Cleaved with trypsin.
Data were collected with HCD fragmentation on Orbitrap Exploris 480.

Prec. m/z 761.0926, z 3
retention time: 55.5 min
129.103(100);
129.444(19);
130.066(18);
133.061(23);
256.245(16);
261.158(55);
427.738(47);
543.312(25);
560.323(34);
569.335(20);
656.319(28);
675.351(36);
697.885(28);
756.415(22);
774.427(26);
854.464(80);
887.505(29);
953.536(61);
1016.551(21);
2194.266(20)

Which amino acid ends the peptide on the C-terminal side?
N, asparagine.

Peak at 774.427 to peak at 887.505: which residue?
gap=113.078; residue=leucine or isoleucine (L/I); residue mass=113.084

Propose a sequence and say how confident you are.
VVKDTPVDVIAQEIVDWLKN 99%

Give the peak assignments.
133.061 is y1 | 261.158 is y2 | 560.323 is y4 | 675.351 is y5 | 774.427 is y6 | 887.505 is y7 | 1016.551 is y8 | 543.312 is b5 | 854.464 is b8 | 427.738 is b8²⁺ | 953.536 is b9 | 569.335 is b11²⁺ | 697.885 is b13²⁺ | 756.415 is y6-H2O

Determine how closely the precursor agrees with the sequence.
Taking 761.0861 as the calculated m/z, the error equals +8.5 ppm.

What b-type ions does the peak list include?
b5, b8, b9, b11 and b13.

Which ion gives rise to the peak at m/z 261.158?
m/z 261.158 is labelled y2, which refers to the last 2 residues (KN), charge 1+.